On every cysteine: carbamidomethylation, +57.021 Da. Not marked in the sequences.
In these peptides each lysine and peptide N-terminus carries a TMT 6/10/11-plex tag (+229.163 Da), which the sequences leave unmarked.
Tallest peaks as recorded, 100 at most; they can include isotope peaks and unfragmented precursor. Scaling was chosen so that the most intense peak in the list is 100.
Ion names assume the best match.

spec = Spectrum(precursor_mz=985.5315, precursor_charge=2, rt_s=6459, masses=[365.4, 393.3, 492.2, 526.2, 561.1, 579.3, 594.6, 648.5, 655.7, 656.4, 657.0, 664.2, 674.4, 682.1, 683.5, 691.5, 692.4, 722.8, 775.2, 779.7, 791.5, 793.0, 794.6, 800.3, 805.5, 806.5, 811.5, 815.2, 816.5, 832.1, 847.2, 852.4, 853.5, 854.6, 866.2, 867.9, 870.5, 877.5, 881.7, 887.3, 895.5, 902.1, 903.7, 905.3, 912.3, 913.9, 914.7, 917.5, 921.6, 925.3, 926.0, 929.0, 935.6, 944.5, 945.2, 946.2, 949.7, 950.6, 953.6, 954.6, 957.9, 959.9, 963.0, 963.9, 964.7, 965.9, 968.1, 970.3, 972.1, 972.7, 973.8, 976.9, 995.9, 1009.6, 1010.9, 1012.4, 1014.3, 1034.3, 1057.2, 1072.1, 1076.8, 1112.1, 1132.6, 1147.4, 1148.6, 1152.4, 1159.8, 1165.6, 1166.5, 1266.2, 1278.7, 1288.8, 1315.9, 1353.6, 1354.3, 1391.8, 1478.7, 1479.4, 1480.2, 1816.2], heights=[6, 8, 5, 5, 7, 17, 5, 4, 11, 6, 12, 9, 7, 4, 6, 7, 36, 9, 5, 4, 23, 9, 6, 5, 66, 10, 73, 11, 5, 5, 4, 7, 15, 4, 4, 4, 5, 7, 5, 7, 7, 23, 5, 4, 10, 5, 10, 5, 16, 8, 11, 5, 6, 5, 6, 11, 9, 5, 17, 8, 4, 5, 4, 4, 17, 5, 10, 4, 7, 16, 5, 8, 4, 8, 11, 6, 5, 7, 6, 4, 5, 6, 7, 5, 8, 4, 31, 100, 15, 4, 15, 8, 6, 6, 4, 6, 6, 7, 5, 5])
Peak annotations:
mz,ion
526.2,y5+
811.5,y7+
1165.6,y11+
1278.7,y12+
1391.8,y13+
1478.7,y14+
393.3,b1+
492.2,b2+
579.3,b3+
692.4,b4+
805.5,b5+
1159.8,b9+
1288.8,b10+
722.8,b11++
1147.4,y11-H2O+
1148.6,y11-NH3+
674.4,b4-H2O+
365.4,a1+
664.2,y6-H2O+ or a4+
976.9,p-H2O++
806.5,b5+ M+1
1166.5,y11+ M+1
Top hit: YVSLLPAADERPGQPQ
Confidence: 0.99
Formula: C85[13C]4H141N22[15N]O27 | Calculated monoisotopic mass: 1969.0472 Da | Mass error: +0.6 ppm | Intensity explained: 45% | Precursor neutral mass: 1969.048 Da | Specificity: one end was not made by the enzyme | Order taken from the database: P6-D9, P12-Q16

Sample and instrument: The sample is from Paratrimastix pyriformis. Experimental condition: material: cells; tmt channels: differential centrifugation subcellular fractions (LOPIT). The protease used was trypsin. These are CID spectra acquired on Orbitrap Fusion. MS2 resolution: low (0.5 m/z tolerance).